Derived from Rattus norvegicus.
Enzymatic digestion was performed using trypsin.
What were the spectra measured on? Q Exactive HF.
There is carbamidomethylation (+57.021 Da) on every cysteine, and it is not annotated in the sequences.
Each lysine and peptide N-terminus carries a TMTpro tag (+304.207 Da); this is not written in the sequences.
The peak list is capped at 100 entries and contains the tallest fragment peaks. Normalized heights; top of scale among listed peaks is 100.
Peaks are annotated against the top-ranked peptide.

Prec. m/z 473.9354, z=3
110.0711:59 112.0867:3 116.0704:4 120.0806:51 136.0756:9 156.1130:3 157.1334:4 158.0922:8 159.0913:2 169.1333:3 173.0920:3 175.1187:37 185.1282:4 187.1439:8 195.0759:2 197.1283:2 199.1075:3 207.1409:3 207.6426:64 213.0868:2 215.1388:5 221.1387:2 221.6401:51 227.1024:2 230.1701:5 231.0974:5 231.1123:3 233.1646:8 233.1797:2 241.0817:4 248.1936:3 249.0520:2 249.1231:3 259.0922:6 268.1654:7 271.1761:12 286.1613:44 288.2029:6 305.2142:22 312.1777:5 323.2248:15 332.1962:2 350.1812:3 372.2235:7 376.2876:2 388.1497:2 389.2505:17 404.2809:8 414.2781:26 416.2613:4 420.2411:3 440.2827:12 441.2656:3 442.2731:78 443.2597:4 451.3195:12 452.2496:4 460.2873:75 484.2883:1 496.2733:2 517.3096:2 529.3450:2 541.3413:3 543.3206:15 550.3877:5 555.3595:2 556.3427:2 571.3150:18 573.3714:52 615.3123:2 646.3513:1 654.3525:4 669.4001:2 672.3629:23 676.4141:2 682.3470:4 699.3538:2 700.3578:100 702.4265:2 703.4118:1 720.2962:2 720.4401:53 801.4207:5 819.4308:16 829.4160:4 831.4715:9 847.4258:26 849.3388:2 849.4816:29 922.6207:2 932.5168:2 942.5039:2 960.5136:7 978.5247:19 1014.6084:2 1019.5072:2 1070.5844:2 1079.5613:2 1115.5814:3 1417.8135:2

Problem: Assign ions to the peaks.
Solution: 700.3578 is b3; 442.2731 is b1; 460.2873 is y4; 110.0711 is imm(H); 720.4401 is y6; 573.3714 is y5; 120.0806 is imm(F); 221.6401 is b1²⁺; 286.1613 is b2²⁺; 175.1187 is y1; 849.4816 is y7; 414.2781 is a1; 847.4258 is b4; 672.3629 is a3; 305.2142 is whole tag; 978.5247 is y8; 571.3150 is b2; 389.2505 is y3; 819.4308 is a4; 543.3206 is a2; 271.1761 is y2-NH3; 831.4715 is y7-H2O; 187.1439 is internal-TI-CO; 158.0922 is y1-NH3; 960.5136 is b5; 372.2235 is y3-NH3; 259.0922 is internal-EE; 288.2029 is y2; 215.1388 is internal-TI; 231.0974 is internal-EE-CO; 682.3470 is b3-H2O; 443.2597 is y4-NH3; 157.1334 is internal-IA-CO; 241.0817 is internal-EE-H2O; 829.4160 is b4-H2O; 185.1282 is internal-IA; 173.0920 is internal-AT; 112.0867 is imm(R-NH3); 942.5039 is b5-H2O; 332.1962 is internal-FIA; 555.3595 is y5-H2O; 197.1283 is internal-TI-H2O; 556.3427 is y5-NH3; 932.5168 is a5; 702.4265 is y6-H2O; 703.4118 is y6-NH3

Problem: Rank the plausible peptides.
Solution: HEEFIATIR, confident

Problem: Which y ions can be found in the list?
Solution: y1, y2, y3, y4, y5, y6, y7 and y8.

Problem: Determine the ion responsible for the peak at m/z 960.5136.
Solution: Assignment for m/z 960.5136: b5, i.e. the first 5 residues (HEEFI), charge 1+.

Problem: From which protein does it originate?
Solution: Zinc finger C2HC domain-containing protein 1A (Zc2hc1a, A0A8I6AU51), residues 146 to 154.